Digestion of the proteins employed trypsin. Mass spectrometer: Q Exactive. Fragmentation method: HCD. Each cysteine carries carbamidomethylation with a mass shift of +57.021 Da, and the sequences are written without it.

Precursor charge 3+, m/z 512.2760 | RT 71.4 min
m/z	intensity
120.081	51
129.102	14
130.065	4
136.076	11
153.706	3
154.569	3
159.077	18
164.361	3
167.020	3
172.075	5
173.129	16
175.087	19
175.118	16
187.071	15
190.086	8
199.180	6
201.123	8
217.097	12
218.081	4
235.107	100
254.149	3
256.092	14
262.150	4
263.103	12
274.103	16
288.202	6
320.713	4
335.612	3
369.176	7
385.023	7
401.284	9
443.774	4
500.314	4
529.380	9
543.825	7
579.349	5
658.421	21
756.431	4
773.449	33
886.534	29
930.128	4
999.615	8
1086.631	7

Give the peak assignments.
  175.118 y1 +R
  288.202 y2 +L
  401.284 y3 +L
  529.380 y4 +K
  658.421 y5 +E
  773.449 y6 +D
  886.534 y7 +L
  443.774 y7 2+
  999.615 y8 +L
  500.314 y8 2+
  1086.631 y9 +S
  543.825 y9 2+
  579.349 y10 2+ +A
  263.103 b2 +DF
  320.713 y5-H2O 2+
  756.431 y6-NH3
  235.107 a2
  159.077 int(AS)
  173.129 int(SL-CO)
  187.071 int(DA)
  201.123 int(SL)
  256.092 int(DAS-H2O)
  274.103 int(DAS)
  120.081 F immonium

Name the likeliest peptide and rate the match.
DFDASLLDEKLLR [99%]

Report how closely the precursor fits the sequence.
Compared with the calculated m/z (512.2752), the error amounts to +1.5 ppm.